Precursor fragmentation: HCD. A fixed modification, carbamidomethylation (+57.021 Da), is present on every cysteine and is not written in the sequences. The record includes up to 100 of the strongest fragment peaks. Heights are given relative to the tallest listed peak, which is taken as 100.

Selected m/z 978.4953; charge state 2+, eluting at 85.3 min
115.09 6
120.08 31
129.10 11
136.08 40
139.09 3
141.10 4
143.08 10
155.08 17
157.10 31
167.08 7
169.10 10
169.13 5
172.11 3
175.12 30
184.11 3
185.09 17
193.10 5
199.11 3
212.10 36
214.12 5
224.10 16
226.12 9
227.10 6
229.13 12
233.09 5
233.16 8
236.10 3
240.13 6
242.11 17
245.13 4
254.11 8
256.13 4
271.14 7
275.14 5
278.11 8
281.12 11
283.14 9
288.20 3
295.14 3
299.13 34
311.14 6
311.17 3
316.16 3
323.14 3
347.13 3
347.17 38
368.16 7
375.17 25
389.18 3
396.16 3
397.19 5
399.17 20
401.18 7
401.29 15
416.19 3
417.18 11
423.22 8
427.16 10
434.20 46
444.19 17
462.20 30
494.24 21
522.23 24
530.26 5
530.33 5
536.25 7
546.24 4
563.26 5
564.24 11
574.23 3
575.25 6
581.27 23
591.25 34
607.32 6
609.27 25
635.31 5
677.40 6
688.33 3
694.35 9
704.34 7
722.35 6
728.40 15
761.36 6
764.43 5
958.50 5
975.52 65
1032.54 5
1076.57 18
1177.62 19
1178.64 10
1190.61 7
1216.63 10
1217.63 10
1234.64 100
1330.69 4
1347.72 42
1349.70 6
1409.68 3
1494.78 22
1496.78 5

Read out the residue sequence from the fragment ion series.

The uncharged mass of the precursor at m/z 978.4953 (2+) is 1954.976 Da.

From the C-terminus, the y series, with water plus one proton (19.018) as its origin:
y1 175.12: +156.10 = R
y2 288.20: +113.08 = L/I
y3 401.29: +113.09 = L/I
y4 530.33: +129.04 = E
y5 677.40: +147.07 = F
y6 764.43: +87.03 = S
y8 975.52: +211.09 = a gap (could be N + P, in either order)
y9 1076.57: +101.05 = T
y10 1177.62: +101.05 = T
y11 1234.64: +57.02 = G
y12 1347.72: +113.08 = L/I
y13 1494.78: +147.06 = F
From: last y ion; to: whole peptide (MH+); difference: 461.20 = a gap of unknown composition

b series, read from the N-terminus, starting from a proton (1.007):
b2 185.09: +184.08 = a gap (could be P + S, in either order)
b3 242.11: +57.02 = G
b4 299.13: +57.02 = G
b5 462.20: +163.07 = Y
b6 609.27: +147.07 = F
b7 722.35: +113.08 = L/I

Partial sequence: (184.08 Da)GGYFLGTT(211.09 Da)SFELLR. Any L could be I.

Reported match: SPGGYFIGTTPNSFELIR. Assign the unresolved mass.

SP accounts for the 184.08 gap (calc. 184.085).
PN accounts for the 211.09 gap (calc. 211.096).
Total: 1954.979 Da calculated, 1954.976 Da from the precursor.

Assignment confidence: 0.99
Marked peaks: immonium F = 120.08, immonium Y = 136.08, int PG = 155.08, a2+ = 157.10, b2-H2O+ = 167.08, y1+ = 175.12, int PN-CO = 184.11, b2+ = 185.09, int TP = 199.11, int PN = 212.10, a3+ = 214.12, b3-H2O+ = 224.10, b3+ = 242.11, a4+ = 271.14, int GGY = 278.11, b4-H2O+ = 281.12, int YF-CO = 283.14, y2+ = 288.20, b4+ = 299.13, int YF = 311.14, int GYF = 368.16, int PGGY = 375.17, y3+ = 401.29, a5+ = 434.20, b5-H2O+ = 444.19, b5+ = 462.20, int PGGYF = 522.23, y4+ = 530.33, a6+ = 581.27, b6-H2O+ = 591.25, b6+ = 609.27, int PGGYFI = 635.31, y5+ = 677.40, int PNSFEL = 688.33, a7+ = 694.35, b7-H2O+ = 704.34, b7+ = 722.35, b8-H2O+ = 761.36, y6+ = 764.43, y8-NH3+ = 958.50, y8+ = 975.52, y9+ = 1076.57, y10+ = 1177.62, y11-H2O+ = 1216.63, y11-H2O+ iso1 = 1217.63, y11+ = 1234.64, y12-NH3+ = 1330.69, y12+ = 1347.72, y13+ = 1494.78